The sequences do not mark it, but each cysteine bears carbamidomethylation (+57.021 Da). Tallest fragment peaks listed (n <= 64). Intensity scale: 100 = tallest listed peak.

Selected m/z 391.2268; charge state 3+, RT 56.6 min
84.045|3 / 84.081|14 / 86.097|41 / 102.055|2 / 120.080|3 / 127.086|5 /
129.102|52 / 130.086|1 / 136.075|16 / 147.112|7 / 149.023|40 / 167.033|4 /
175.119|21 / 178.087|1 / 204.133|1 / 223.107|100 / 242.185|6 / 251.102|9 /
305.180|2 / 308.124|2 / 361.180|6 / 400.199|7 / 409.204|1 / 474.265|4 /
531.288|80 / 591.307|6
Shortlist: {"LKIPEGTQTGK": 0.99}
Elemental formula: C51H90N14O17
Explained intensity: 33%
Bonds covered: 6 of 10
Species: Pseudomonas putida
Identified fragments: 84.045 E-H2O immonium, 84.081 K-NH3 immonium, 86.097 L/I immonium, 102.055 E immonium, 129.102 y1-H2O, 130.086 y1-NH3, 147.112 y1, 204.133 y2, 242.185 b2, 305.180 y3, 400.199 y8-H2O^2, 409.204 y8^2, 591.307 y6

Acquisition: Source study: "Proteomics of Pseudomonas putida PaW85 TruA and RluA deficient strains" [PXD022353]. The specimen is from Pseudomonas putida KT2440. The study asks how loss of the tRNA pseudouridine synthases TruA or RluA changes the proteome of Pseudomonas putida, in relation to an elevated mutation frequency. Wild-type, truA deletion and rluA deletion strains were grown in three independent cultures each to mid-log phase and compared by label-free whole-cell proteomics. The sample: strain: PaW85 (KT2440 isogenic); material: whole cells; genotype: rluA deletion; medium: M9 glucose + casamino acids; time: mid-log phase. Proteins were cut into peptides with trypsin. Data were collected on LTQ Orbitrap XL.